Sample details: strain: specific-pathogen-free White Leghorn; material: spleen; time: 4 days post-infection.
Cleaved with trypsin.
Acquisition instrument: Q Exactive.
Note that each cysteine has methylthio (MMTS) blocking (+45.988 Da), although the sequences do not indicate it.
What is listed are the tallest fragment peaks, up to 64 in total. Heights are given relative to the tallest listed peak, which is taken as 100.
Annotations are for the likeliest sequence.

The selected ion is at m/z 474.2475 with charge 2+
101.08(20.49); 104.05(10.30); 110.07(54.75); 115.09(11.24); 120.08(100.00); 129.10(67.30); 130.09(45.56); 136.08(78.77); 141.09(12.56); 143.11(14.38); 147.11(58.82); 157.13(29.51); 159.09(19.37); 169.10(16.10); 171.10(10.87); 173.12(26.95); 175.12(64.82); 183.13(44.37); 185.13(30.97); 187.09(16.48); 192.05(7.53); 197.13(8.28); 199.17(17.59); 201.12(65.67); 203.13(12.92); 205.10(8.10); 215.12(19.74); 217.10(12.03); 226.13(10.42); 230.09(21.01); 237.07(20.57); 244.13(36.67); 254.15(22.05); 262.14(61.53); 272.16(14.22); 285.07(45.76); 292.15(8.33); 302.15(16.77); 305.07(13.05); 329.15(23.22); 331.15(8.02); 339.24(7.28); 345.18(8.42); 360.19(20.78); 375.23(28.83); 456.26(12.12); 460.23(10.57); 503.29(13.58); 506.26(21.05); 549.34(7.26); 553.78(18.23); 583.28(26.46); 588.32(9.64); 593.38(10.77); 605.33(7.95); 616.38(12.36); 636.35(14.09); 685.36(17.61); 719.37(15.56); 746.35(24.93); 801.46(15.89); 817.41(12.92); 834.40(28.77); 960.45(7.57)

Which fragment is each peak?
| m/z | ion |
|---|---|
| 147.11 | y1 |
| 262.14 | y2 |
| 375.23 | y3 |
| 506.26 | y4 |
| 605.33 | y5 |
| 719.37 | y6 |
| 360.19 | y6++ |
| 834.40 | y7 |
| 130.09 | y1-NH3 |
| 244.13 | y2-H2O |
| 588.32 | y5-NH3 |
| 104.05 | M immonium |

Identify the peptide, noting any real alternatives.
{"LDNVMLDK": "99%"}

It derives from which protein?
Protein kinase C delta type (PRKCD, F1P3G1), residues 499 to 506 (not unique: other genes encoding it, 1).

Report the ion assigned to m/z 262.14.
It is y2 at m/z 262.14: the last 2 residues (DK), charge 1+.